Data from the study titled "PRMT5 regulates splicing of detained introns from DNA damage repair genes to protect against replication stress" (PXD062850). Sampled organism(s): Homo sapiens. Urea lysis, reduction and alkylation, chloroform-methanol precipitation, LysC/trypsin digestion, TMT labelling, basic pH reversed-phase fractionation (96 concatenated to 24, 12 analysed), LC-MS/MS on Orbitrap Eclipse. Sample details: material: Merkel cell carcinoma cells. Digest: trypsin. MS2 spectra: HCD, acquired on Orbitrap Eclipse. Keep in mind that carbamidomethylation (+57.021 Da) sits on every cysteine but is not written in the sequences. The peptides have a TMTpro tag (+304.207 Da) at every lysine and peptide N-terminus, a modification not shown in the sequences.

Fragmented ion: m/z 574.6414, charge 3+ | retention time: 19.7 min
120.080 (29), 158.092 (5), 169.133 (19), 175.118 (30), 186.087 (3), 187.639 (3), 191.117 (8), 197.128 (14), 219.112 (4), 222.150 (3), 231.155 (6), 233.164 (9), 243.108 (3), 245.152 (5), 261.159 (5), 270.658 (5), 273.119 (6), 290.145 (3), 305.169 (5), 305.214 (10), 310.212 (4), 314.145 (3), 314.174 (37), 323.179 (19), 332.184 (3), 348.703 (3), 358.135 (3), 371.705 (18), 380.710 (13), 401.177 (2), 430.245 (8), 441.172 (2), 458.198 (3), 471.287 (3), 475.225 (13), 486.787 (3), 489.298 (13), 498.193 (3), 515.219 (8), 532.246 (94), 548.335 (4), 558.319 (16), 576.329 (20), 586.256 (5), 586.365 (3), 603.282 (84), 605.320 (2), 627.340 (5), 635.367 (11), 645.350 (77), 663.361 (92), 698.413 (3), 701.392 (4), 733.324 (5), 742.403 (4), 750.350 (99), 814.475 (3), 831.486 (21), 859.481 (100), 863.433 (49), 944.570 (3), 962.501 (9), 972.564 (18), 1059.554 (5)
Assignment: PSSSPVIFAGGQDR (0.99)
Chemical formula: C69[13C]7H121N19[15N]2O24 | Precursor mass error: -2.6 ppm | Matched intensity: 85% | Backbone bonds with an ion: 11 of 13 | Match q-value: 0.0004 | Source protein: Poly(rC)-binding protein 2 (PCBP2, Q15366) | Location: 186-199 | Species: Homo sapiens | Measured neutral mass: 1720.902 Da | Residues the ladder does not order: P1-S2, G11-Q12
Peaks accounted for: 859.481 is b6, 750.350 is y7, 532.246 is y5, 663.361 is b4, 603.282 is y6, 645.350 is b4-H2O, 863.433 is y8, 175.118 is y1, 120.080 is Imm-F, 831.486 is a6, 576.329 is b3, 169.133 is internal-PV-CO, 972.564 is b7, 558.319 is b3-H2O, 197.128 is internal-PV, 475.225 is y4, 489.298 is b2, 635.367 is a4, 305.214 is whole tag, 962.501 is y9, 233.164 is internal-IF-CO, 515.219 is y5-NH3, 191.117 is internal-FA-CO, 273.119 is y2-NH3, 733.324 is y7-NH3, 1059.554 is y10, 586.256 is y6-NH3, 261.159 is internal-IF, 158.092 is y1-NH3, 742.403 is b5-H2O, 219.112 is internal-FA, 310.212 is internal-PVI, 548.335 is a3, 358.135 is internal-GGQD, 290.145 is y2, 243.108 is internal-GGQ, 458.198 is y4-NH3, 186.087 is internal-GQ, 944.570 is a7, 314.145 is internal-AGGQ, 471.287 is b2-H2O, 401.177 is y3-NH3